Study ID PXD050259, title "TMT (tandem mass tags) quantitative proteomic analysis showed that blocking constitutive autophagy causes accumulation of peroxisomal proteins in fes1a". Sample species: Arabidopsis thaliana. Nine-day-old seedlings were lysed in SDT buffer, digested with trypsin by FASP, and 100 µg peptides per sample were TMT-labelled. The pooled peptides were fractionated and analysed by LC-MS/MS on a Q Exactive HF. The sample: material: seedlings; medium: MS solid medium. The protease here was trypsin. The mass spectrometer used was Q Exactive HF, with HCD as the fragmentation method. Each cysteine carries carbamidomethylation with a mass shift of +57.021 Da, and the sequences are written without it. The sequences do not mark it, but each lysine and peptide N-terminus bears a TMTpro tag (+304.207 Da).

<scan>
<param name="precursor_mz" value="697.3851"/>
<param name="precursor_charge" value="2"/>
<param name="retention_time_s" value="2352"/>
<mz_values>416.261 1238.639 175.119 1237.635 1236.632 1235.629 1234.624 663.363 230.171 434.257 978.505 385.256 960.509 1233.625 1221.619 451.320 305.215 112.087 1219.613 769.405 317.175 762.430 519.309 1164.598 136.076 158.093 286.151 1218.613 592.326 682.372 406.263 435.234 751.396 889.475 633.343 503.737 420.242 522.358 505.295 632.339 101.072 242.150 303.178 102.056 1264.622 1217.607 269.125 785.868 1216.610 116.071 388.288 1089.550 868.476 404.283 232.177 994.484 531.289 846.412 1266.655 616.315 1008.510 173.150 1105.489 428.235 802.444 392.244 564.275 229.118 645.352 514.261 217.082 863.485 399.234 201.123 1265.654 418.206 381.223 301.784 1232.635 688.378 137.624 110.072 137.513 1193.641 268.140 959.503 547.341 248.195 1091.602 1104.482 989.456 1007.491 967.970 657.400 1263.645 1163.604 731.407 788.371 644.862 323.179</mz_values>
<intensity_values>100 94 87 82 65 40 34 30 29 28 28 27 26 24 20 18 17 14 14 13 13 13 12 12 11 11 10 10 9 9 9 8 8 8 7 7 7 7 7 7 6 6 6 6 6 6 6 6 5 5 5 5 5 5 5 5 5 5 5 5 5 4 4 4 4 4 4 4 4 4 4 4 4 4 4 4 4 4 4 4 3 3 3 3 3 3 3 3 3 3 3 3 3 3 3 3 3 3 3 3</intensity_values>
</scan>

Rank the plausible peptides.
* EASAVTDLQR (confidence 0.99)

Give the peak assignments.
[(416.261, "y3+"), (175.119, "y1+"), (663.363, "b4+"), (434.257, "b1+"), (978.505, "b7+"), (960.509, "y9+"), (305.215, "tag ion"), (112.087, "imm R-NH3"), (762.430, "b5+"), (158.093, "y1-NH3+"), (286.151, "y2-NH3+"), (592.326, "b3+"), (406.263, "a1+"), (889.475, "y8+"), (505.295, "b2+"), (632.339, "y5+"), (101.072, "imm Q"), (303.178, "y2+"), (102.056, "imm E"), (531.289, "y4+"), (802.444, "y7+"), (645.352, "b4-H2O+"), (514.261, "y4-NH3+"), (863.485, "b6+"), (399.234, "y3-NH3+"), (688.378, "precursor-H2O++"), (1091.602, "b8+"), (731.407, "y6+")]